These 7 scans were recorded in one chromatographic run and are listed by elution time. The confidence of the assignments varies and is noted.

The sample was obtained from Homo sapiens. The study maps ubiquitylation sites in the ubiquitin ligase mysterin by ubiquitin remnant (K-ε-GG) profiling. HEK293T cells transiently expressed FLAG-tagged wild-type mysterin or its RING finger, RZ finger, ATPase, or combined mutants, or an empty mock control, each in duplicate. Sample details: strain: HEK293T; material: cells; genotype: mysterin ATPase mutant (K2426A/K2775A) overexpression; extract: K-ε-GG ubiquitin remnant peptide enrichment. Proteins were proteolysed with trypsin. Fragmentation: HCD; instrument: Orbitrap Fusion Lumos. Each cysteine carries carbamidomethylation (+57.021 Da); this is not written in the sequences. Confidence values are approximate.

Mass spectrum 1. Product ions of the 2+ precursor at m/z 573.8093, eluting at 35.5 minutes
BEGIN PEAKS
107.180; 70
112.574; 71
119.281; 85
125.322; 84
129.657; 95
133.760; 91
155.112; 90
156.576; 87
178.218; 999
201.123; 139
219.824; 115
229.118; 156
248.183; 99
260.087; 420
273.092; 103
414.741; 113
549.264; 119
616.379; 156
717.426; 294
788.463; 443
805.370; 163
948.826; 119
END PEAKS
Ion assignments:
  616.379 y5
  717.426 y6
  788.463 y7
  260.087 b3
Proposed peptides:
* SGDVATGLK(+114.04)GK (0.55)
* SGDVATGLKGK(+114.04) (0.35)
Same sequence; the site is what is uncertain.

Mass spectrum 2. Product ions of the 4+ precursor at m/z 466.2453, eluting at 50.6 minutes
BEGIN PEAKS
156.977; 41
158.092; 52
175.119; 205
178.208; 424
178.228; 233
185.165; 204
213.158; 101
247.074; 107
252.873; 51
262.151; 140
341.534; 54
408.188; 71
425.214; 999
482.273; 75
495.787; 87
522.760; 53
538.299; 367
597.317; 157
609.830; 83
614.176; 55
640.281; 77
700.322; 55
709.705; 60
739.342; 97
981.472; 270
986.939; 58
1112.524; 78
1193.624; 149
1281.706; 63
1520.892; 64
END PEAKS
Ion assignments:
  175.119 y1
  262.151 y2
  425.214 y3
  538.299 y4
  213.158 b2
  1193.624 b11
  597.317 b11++
  158.092 y1-NH3
  408.188 y3-NH3
  185.165 a2
  247.074 int(DM)
Proposed peptides:
* LVK(+114.04)VHGGTTADMIYSR (0.90)

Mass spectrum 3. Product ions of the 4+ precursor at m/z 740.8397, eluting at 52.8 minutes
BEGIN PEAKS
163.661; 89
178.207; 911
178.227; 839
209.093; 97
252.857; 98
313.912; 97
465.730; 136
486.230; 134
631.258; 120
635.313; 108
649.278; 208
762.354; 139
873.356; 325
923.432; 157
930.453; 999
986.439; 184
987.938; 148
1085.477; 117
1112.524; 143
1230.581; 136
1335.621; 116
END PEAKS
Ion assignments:
  649.278 y5
  762.354 y6
  930.453 y8
  465.730 y8++
  923.432 y18++
  631.258 b6
  873.356 b9
  986.439 b10
  209.093 b2-H2O
  486.230 int(GEGK(+114.04))
Proposed peptides:
* EPTSSEQGGLEGSGSAAGEGK(+114.04)PALSEEER (0.90)

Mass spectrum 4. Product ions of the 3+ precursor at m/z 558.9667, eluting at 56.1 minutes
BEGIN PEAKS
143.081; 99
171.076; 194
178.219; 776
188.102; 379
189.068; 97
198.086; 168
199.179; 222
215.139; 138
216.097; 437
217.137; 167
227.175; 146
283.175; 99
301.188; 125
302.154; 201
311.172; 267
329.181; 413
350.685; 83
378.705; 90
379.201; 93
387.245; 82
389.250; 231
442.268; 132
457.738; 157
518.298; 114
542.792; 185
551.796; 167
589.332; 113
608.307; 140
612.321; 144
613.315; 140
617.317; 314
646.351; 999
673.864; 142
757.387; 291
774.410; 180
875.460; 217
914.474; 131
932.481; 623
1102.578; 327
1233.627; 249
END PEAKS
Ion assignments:
  389.250 y2
  518.298 y3
  589.332 y4
  646.351 y5
  774.410 y6
  875.460 y7
  932.481 y8
  1102.578 y10
  551.796 y10++
  1233.627 y11
  617.317 y11++
  673.864 y12++
  216.097 b2
  329.181 b3
  442.268 b4
  757.387 y6-NH3
  378.705 y6-H2O++
  379.201 y6-NH3++
  914.474 y8-H2O
  457.738 y8-H2O++
  542.792 y10-H2O++
  608.307 y11-H2O++
  198.086 b2-H2O
  311.172 b3-H2O
  612.321 b6-H2O
  188.102 a2
  301.188 a3
  189.068 int(MG)
  199.179 int(LI-CO)
  215.139 int(TL)
  227.175 int(LI)
  302.154 int(IMG)
Proposed peptides:
* NTLIMGLGTQGAEK(+114.04)K (0.90)
* NTLIMGLGTQGAEKK(+114.04) (0.05)
Same sequence; the site is what is uncertain.

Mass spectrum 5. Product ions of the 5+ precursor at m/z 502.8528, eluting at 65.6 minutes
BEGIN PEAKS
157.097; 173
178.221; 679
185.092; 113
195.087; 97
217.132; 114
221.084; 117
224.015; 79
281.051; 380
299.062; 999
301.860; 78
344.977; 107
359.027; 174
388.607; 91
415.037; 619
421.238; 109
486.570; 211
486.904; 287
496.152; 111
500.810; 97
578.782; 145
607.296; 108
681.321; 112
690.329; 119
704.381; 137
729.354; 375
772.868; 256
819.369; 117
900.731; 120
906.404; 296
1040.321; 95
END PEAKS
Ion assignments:
  690.329 y6
  819.369 y7
  906.404 y8
  578.782 y10++
  607.296 y11++
  729.354 y13++
  486.570 y13+++
  772.868 y14++
  195.087 b2
  704.381 b6-H2O
  486.904 y13+++ 13C
Proposed peptides:
* GHTK(+114.04)LAFPSPFGHLSEGFSHSR (0.90)

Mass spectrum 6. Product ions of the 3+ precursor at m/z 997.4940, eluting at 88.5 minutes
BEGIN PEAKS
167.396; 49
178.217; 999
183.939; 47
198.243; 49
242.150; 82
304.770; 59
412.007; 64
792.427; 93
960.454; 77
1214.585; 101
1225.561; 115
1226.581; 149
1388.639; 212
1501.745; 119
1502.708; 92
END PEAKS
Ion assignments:
  792.427 y7
  1225.561 y11
  1388.639 y12
  1501.745 y13
  960.454 b18-NH3++
  242.150 int(GLA)
Proposed peptides:
* LGFTQGDVGLAMGK(+114.04)LYGNDFSQTTISR (0.60)

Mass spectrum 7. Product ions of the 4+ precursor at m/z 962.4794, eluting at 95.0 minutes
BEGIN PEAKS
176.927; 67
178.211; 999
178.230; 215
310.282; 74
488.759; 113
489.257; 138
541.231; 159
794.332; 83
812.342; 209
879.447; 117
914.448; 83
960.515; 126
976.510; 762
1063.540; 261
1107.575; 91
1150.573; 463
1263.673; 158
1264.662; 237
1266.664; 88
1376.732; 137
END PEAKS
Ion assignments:
  976.510 y8
  488.759 y8++
  1063.540 y9
  1150.573 y10
  1376.732 y12
  812.342 b9
  794.332 b9-H2O
  489.257 y8++ 13C
Proposed peptides:
* EAAPDAGAEPITADSDPAYSSK(+114.04)VLLLSSPGLEELYR (0.60)